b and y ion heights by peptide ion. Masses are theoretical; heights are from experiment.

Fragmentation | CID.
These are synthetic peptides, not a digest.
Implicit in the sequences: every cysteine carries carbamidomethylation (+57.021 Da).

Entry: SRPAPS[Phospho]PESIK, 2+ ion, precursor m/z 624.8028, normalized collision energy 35
244.1404 31 b2
255.1452 1 b5++
260.1969 5 y2
338.6443 3 b6++
341.1932 2 b3
347.2289 23 y3
370.6649 1 y6++
412.2303 75 b4
419.1913 1 y7++
451.6920 4 b8++
454.7099 2 y8++
476.2715 4 y4
495.2080 3 b9++
503.2363 3 y9++
509.2831 10 b5
551.7501 3 b10++
573.3243 100 y5
581.2868 10 y10++
676.2814 6 b6
740.3226 10 y6
837.3754 49 y7
902.3768 12 b8
908.4125 9 y8
989.4088 3 b9
1005.4653 54 y9
1102.4929 6 b10

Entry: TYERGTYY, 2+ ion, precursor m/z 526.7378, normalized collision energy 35
182.0812 36 y1
265.1183 25 b2
304.1454 1 b5++
345.1445 31 y2
394.1609 6 b3
436.2009 12 b7++
446.1922 2 y3
476.2140 5 y7++
503.2137 17 y4
550.2620 8 b4
607.2834 4 b5
659.3148 11 y5
708.3311 36 b6
788.3574 81 y6
871.3945 100 b7
951.4207 1 y7

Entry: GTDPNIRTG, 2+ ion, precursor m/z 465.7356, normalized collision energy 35
159.0764 10 b2
177.0870 5 y2
223.6397 3 y4++
274.1034 21 b3
329.1876 69 y6++
333.1881 31 y3
371.1561 13 b4
377.6957 5 b7++
386.7010 100 y7++
428.2196 79 b8++
437.2249 15 y8++
446.2722 21 y4
485.1991 13 b5
560.3151 10 y5
598.2831 31 b6
657.3679 90 y6
754.3842 13 b7
772.3948 38 y7

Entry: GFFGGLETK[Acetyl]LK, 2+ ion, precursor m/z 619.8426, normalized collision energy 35
205.0972 3 b2
260.1969 5 y2
352.1656 9 b3
409.1870 9 b4
430.3024 11 y3
466.2085 7 b5
490.2478 3 b9++
517.7977 100 y9++
531.3501 25 y4
546.7899 1 b10++
579.2925 24 b6
591.3319 7 y10++
660.3926 41 y5
708.3351 12 b7
773.4767 13 y6
809.3828 6 b8
830.4982 29 y7
887.5197 55 y8
979.4883 8 b9
1034.5880 16 y9
1092.5724 22 b10

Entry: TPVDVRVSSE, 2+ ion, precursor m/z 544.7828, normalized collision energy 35
199.1077 7 b2
235.0925 8 y2
298.1761 10 b3
322.1245 3 y3
413.2031 12 b4
421.1929 3 y4
427.7402 5 b8++
445.7325 11 y8++
471.2562 7 b9++
494.2589 100 y9++
512.2715 6 b5
577.2940 18 y5
668.3726 7 b6
676.3624 31 y6
767.4410 8 b7
791.3893 54 y7
854.4730 14 b8
890.4578 39 y8
941.5051 5 b9
987.5106 3 y9

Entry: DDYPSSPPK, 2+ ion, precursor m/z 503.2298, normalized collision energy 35
231.0612 11 b2
244.1656 5 y2
258.1448 3 y5++
306.6712 5 y6++
341.2183 19 y3
388.2029 32 y7++
394.1245 28 b3
428.2504 4 y4
445.7163 7 y8++
491.1772 13 b4
515.2824 6 y5
578.2093 2 b5
612.3351 100 y6
665.2413 6 b6
762.2941 4 b7
775.3985 25 y7
859.3469 3 b8

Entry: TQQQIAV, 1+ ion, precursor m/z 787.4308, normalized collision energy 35
358.1721 10 b3
430.2660 3 y4
486.2307 13 b4
558.3246 7 y5
599.3148 100 b5
670.3519 84 b6

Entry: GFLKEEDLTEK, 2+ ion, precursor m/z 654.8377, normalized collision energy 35
205.0972 6 b2
276.1554 5 y2
318.1812 6 b3
377.2031 10 y3
446.2762 4 b4
490.2871 50 y4
496.2508 32 y8++
552.7928 43 y9++
575.3188 11 b5
605.3141 15 y5
626.3270 6 y10++
704.3614 8 b6
734.3567 28 y6
819.3883 42 b7
863.3993 100 y7
932.4724 9 b8
991.4942 39 y8
1033.5200 6 b9
1104.5782 8 y9
1162.5626 12 b10

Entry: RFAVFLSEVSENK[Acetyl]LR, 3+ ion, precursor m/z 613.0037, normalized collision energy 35
175.1190 7 y1
286.6794 3 y4++
288.2030 30 y2
351.2007 2 y5++
367.7210 7 b6++
375.2139 1 b3
394.7167 21 y6++
411.2371 8 b7++
444.2509 20 y7++
458.3085 14 y3
474.2823 6 b4
475.7584 24 b8++
508.7722 4 y8++
525.2925 46 b9++
552.2882 6 y9++
568.8086 24 b10++
572.3515 44 y4
621.3508 10 b5
633.3299 11 b11++
682.3644 3 y11++
690.3513 18 b12++
701.3940 33 y5
731.8986 6 y12++
734.4348 22 b6
767.4172 7 y13++
775.4041 73 b13++
788.4261 92 y6
821.4669 8 b7
831.9461 100 b14++
887.4945 17 y7
950.5094 46 b8
1016.5371 3 y8
1049.5779 11 b9
1103.5691 2 y9
1136.6099 2 b10

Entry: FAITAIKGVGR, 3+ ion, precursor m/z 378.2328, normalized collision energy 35
219.1128 19 b2
258.6663 1 y5++
315.2083 2 y6++
332.1969 1 b3
350.7269 5 y7++
388.2303 6 y4
401.2507 19 y8++
401.7447 7 b8++
457.7927 100 y9++
493.3113 34 y10++
516.3253 2 y5

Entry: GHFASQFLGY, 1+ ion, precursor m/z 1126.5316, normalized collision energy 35
342.1561 2 b3
413.1932 3 b4
499.2551 1 y4
500.2252 3 b5
627.3137 1 y5
628.2838 15 b6
714.3457 2 y6
775.3522 39 b7
888.4363 100 b8
932.4512 7 y8
945.4577 46 b9

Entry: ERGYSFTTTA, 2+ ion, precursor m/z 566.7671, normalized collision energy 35
191.1026 31 y2
286.1510 6 b2
292.1503 16 y3
393.1980 19 y4
421.1956 6 b7++
471.7194 12 b8++
502.2458 12 y9++
506.2358 22 b4
522.2433 59 b9++
540.2664 53 y5
593.2678 12 b5
627.2985 16 y6
740.3362 44 b6
841.3839 56 b7
847.3832 6 y8
942.4316 100 b8